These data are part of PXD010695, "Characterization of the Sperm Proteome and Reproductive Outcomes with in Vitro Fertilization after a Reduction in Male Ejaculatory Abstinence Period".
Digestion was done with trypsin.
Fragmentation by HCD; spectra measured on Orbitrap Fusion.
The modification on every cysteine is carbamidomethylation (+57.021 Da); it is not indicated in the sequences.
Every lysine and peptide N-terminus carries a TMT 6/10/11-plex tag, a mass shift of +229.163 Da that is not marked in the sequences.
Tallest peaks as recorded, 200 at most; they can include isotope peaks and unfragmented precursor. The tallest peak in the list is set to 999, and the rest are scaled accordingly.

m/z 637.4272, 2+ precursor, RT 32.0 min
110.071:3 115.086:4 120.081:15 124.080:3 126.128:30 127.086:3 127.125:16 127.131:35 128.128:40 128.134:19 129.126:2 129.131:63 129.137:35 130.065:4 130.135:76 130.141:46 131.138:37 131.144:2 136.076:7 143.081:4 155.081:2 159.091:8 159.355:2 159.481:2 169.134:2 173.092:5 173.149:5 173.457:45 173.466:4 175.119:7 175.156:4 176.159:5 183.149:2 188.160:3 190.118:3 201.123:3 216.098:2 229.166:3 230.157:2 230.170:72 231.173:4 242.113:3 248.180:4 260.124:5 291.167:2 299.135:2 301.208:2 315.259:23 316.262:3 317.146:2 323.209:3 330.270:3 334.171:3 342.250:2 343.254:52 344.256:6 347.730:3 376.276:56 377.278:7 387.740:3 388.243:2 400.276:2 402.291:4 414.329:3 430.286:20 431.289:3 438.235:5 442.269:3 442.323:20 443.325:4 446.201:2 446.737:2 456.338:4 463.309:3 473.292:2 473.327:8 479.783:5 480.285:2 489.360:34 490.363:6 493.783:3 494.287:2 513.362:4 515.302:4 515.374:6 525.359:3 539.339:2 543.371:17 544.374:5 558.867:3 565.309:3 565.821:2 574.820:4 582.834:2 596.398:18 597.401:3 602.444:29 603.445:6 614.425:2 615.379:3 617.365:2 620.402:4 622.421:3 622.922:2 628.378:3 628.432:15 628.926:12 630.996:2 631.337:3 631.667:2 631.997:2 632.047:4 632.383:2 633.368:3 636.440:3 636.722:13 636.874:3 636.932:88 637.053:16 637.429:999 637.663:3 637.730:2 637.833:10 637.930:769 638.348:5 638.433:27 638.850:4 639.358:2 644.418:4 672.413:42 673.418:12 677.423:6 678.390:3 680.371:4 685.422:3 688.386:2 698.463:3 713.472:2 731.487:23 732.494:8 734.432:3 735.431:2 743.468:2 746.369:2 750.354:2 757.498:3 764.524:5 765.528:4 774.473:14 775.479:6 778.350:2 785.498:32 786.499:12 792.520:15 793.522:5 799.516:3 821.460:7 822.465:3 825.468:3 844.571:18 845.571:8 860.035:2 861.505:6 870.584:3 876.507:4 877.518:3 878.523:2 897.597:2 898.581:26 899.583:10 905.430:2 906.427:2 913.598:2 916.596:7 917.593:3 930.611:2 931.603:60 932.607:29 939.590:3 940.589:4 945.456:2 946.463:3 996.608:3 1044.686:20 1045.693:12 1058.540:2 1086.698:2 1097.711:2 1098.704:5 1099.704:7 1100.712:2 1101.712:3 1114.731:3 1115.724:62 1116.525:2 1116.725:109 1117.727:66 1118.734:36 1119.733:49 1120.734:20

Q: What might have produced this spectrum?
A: LSLELLK (prob. 95%)

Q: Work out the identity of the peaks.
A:
m/z 126.128: reporter ion
m/z 127.125: reporter ion
m/z 127.131: reporter ion
m/z 128.128: reporter ion
m/z 128.134: reporter ion
m/z 129.126: reporter ion
m/z 129.131: reporter ion
m/z 129.137: reporter ion
m/z 130.135: reporter ion
m/z 130.141: reporter ion
m/z 131.138: reporter ion
m/z 131.144: reporter ion
m/z 230.170: cleaved tag
m/z 231.173: cleaved tag+i
m/z 315.259: a1
m/z 316.262: a1+i
m/z 343.254: b1
m/z 344.256: b1+i
m/z 376.276: y1
m/z 377.278: y1+i
m/z 402.291: a2
m/z 430.286: b2
m/z 431.289: b2+i
m/z 489.360: y2
m/z 490.363: y2+i
m/z 515.374: a3
m/z 525.359: b3-18
m/z 543.371: b3
m/z 544.374: b3+i
m/z 602.444: y3
m/z 603.445: y3+i
m/z 637.429: p^2
m/z 644.418: a4
m/z 672.413: b4
m/z 673.418: b4+i
m/z 713.472: y4-18
m/z 731.487: y4
m/z 732.494: y4+i
m/z 757.498: a5
m/z 785.498: b5
m/z 786.499: b5+i
m/z 844.571: y5
m/z 845.571: y5+i
m/z 870.584: a6
m/z 898.581: b6
m/z 899.583: b6+i
m/z 913.598: y6-18
m/z 931.603: y6
m/z 932.607: y6+i